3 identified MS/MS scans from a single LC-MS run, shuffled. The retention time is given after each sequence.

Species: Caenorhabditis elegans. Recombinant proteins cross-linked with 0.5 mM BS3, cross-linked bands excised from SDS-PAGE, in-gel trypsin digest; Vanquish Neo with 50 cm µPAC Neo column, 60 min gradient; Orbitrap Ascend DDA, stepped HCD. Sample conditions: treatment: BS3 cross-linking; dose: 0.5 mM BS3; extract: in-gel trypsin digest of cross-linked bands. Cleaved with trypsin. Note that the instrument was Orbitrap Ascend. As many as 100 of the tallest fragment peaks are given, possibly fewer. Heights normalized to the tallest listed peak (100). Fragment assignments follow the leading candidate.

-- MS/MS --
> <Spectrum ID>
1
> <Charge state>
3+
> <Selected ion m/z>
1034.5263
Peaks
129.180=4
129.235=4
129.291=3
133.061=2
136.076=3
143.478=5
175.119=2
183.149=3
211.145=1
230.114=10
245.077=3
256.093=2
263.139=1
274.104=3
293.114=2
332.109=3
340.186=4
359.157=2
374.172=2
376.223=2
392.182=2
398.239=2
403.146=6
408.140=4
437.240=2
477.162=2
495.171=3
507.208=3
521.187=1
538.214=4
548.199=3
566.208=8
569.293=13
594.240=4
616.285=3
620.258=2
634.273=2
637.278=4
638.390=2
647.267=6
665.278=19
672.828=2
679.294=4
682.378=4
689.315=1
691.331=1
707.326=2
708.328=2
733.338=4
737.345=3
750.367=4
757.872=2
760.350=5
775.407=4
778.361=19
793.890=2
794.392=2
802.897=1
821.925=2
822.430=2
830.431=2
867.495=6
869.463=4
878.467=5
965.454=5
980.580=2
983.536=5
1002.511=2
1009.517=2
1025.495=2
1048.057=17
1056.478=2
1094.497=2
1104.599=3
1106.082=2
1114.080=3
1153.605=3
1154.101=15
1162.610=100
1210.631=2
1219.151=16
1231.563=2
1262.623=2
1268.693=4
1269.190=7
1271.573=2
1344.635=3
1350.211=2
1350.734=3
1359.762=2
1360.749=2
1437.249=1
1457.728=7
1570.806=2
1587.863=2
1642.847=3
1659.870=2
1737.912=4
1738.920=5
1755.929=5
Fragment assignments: [(133.061, "y1"), (136.076, "Y immonium"), (183.149, "internal-LP-CO"), (211.145, "internal-LP"), (230.114, "y2"), (245.077, "internal-DE"), (256.093, "b3-H2O"), (263.139, "internal-YV"), (274.104, "b3"), (293.114, "internal-EY"), (332.109, "internal-SDE"), (340.186, "internal-PLE"), (359.157, "y3"), (374.172, "internal-EYV-H2O"), (376.223, "internal-YVL"), (392.182, "internal-EYV"), (403.146, "b4"), (408.140, "internal-DEY"), (437.240, "internal-PPLE"), (495.171, "internal-SDEY"), (507.208, "internal-DEYV"), (538.214, "a5"), (548.199, "b5-H2O"), (566.208, "b5"), (569.293, "y5"), (637.278, "a6"), (647.267, "b6-H2O"), (665.278, "b6"), (682.378, "y6"), (750.367, "a7"), (760.350, "b7-H2O"), (778.361, "b7"), (867.495, "y8"), (980.580, "y9"), (1114.080, "y20++"), (1153.605, "y21-H2O++"), (1154.101, "y21-NH3++"), (1162.610, "y21++"), (1210.631, "y22-NH3++"), (1219.151, "y22++"), (1268.693, "y23++"), (1269.190, "y23++ M+1"), (1350.211, "y24++"), (1359.762, "y12"), (1587.863, "y14")]
Peptide: ASDEYVLPPLEANDLDEHLIGKLPIEPN [99%]
tR = 62.3 min

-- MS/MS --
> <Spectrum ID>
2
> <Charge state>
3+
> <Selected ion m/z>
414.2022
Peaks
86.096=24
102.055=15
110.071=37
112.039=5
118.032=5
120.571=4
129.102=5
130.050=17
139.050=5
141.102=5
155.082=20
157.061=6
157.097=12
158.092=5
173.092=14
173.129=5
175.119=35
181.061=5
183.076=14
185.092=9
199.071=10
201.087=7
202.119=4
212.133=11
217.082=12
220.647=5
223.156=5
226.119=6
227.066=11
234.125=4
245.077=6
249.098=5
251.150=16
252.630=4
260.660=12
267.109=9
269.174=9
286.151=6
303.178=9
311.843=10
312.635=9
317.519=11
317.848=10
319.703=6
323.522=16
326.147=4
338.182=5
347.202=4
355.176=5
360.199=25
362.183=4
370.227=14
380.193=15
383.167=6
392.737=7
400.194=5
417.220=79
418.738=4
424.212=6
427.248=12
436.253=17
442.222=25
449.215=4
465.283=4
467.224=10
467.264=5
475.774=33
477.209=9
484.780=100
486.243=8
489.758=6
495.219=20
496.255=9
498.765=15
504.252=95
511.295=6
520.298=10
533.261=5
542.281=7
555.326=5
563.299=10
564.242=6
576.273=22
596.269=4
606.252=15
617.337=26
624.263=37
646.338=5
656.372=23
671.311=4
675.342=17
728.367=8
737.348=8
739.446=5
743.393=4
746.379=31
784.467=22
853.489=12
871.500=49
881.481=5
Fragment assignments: [(86.096, "L/I immonium"), (102.055, "E immonium"), (110.071, "H immonium"), (130.050, "a1"), (158.092, "y1-NH3"), (175.119, "y1"), (217.082, "a2"), (223.156, "internal-LH-CO"), (227.066, "b2-H2O"), (245.077, "b2"), (249.098, "internal-HE-H2O"), (251.150, "internal-LH"), (252.630, "y5++"), (267.109, "internal-HE"), (286.151, "y2-NH3"), (303.178, "y2"), (312.635, "b5++"), (338.182, "internal-SLH"), (360.199, "y3"), (362.183, "internal-LHE-H2O"), (380.193, "internal-LHE"), (400.194, "y4-NH3"), (417.220, "y4"), (442.222, "y8++"), (467.224, "a4"), (477.209, "b4-H2O"), (486.243, "y5-H2O"), (489.758, "y9-H2O++"), (495.219, "b4"), (498.765, "y9++"), (504.252, "y5"), (542.281, "y10++"), (596.269, "a5"), (606.252, "b5-H2O"), (617.337, "y6"), (624.263, "b5"), (728.367, "y7-H2O"), (737.348, "b6"), (746.379, "y7")]
Peptide: [Acetyl]-DSLHELSGGQR [90%]
tR = 22.5 min

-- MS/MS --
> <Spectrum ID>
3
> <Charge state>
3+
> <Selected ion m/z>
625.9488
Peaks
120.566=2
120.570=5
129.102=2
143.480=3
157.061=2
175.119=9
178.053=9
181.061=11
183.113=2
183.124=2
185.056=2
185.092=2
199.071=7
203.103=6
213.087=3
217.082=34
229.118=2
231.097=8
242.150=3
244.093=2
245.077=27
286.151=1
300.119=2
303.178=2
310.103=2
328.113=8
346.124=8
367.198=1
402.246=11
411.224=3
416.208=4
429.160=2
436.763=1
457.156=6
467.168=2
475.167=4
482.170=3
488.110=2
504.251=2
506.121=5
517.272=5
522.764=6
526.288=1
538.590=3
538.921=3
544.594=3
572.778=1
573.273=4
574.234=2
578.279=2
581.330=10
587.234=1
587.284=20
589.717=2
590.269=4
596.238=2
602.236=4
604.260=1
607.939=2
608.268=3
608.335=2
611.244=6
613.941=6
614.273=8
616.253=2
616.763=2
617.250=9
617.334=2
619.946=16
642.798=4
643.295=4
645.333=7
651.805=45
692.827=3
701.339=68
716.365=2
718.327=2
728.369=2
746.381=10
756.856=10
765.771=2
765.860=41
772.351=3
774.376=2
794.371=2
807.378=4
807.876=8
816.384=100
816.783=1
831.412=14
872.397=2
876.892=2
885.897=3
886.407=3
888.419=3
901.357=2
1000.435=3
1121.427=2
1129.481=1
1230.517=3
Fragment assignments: [(175.119, "y1"), (203.103, "internal-ET-CO"), (213.087, "internal-ET-H2O"), (217.082, "a2"), (229.118, "internal-EV"), (231.097, "internal-ET"), (244.093, "internal-NE"), (245.077, "b2"), (286.151, "y2-NH3"), (303.178, "y2"), (328.113, "b3-H2O"), (346.124, "b3"), (402.246, "y3"), (457.156, "b4-H2O"), (475.167, "b4"), (517.272, "y4"), (522.764, "y8++"), (544.594, "y13+++"), (574.234, "b5"), (578.279, "y9-H2O++"), (587.284, "y9++"), (616.253, "b10++"), (619.946, "precursor-H2O+++"), (642.798, "y10-H2O++"), (643.295, "y10-NH3++"), (645.333, "y5"), (651.805, "y10++"), (692.827, "y11-NH3++"), (701.339, "y11++"), (756.856, "y12-H2O++"), (765.860, "y12++"), (774.376, "y6"), (807.378, "y13-H2O++"), (807.876, "y13-NH3++"), (816.384, "y13++"), (872.397, "y14-NH3++"), (888.419, "y7")]
Peptide: DETEVEERNEQDVQR [99%]
tR = 19.4 min